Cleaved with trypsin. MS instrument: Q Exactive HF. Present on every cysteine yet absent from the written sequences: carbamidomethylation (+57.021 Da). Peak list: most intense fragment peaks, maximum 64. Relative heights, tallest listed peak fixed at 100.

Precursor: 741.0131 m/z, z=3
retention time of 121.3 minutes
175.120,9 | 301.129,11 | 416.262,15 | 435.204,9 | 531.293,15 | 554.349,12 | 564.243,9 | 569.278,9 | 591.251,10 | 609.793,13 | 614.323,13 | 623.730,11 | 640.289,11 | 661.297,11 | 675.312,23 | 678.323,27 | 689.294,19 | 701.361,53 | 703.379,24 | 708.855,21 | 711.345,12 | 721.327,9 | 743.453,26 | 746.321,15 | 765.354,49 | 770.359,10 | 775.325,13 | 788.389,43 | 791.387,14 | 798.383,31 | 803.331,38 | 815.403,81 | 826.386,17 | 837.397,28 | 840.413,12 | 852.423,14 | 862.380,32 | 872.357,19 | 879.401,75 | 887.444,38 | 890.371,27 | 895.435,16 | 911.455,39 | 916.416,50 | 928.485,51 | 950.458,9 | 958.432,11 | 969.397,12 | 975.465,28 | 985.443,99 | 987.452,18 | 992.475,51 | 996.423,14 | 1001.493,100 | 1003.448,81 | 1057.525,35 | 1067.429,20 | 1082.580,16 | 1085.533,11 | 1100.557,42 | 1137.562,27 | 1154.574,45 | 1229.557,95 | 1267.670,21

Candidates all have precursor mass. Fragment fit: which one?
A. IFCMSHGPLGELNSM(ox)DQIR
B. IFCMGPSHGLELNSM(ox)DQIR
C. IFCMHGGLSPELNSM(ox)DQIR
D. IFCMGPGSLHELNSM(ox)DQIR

C, IFCMHGGLSPELNSM(ox)DQIR. Matching the b and y ions to the spectrum gives 8 for A, 8 for B, 14 for C and 8 for D.

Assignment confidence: secure
Labelled peaks: 175.120 [y1+], 416.262 [y3+], 531.293 [y4+], 609.793 [y10++], 614.323 [y5-CH4SO+], 661.297 [y5-NH3+], 678.323 [y5+], 689.294 [b5+], 701.361 [y6-CH4SO+], 746.321 [b6+], 765.354 [y6+], 803.331 [b7+], 815.403 [y7-CH4SO+], 826.386 [y15-H2O++], 862.380 [y7-NH3+], 879.401 [y7+], 916.416 [b8+], 928.485 [y8-CH4SO+], 975.465 [y8-NH3+], 985.443 [b9-H2O+], 992.475 [y8+], 1003.448 [b9+], 1057.525 [y9-CH4SO+], 1154.574 [y10-CH4SO+], 1229.557 [b11+]